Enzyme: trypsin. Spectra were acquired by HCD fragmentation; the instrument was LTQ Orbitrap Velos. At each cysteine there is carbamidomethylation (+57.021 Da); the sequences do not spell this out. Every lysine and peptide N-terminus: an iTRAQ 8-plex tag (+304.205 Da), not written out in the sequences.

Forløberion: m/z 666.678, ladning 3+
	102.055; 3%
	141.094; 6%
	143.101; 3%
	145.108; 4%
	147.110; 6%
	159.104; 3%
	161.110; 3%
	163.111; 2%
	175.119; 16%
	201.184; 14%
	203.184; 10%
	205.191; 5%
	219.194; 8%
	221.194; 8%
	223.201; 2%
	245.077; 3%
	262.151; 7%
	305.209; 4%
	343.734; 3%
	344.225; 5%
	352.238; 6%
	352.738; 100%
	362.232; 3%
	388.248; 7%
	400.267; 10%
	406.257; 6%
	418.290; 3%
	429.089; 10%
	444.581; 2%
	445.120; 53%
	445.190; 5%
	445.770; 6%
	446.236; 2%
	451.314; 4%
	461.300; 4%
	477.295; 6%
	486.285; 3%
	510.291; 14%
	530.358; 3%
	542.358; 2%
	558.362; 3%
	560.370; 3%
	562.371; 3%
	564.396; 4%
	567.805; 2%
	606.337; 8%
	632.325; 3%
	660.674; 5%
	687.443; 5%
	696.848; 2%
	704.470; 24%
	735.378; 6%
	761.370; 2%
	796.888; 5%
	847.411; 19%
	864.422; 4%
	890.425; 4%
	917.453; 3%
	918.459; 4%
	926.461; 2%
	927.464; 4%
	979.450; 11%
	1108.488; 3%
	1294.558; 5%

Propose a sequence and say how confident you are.
TAEEEDEADPKR (confident)

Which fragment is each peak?
352.738 -> y3²⁺, 704.470 -> y3, 175.119 -> y1, 510.291 -> y6²⁺, 979.450 -> b6, 606.337 -> b3, 735.378 -> b4, 406.257 -> b1, 445.770 -> y5²⁺, 477.295 -> b2, 1294.558 -> b9, 344.225 -> y3-NH3²⁺, 660.674 -> prec-H2O³⁺, 687.443 -> y3-NH3, 796.888 -> y11²⁺, 864.422 -> b5, 305.209 -> cleaved tag, 102.055 -> Imm-E, 530.358 -> internal-PK, 632.325 -> y8²⁺, 1108.488 -> b7, 245.077 -> internal-ED, 696.848 -> y9²⁺, 567.805 -> y7²⁺, 761.370 -> y10²⁺

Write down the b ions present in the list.
b1, b2, b3, b4, b5, b6, b7 and b9.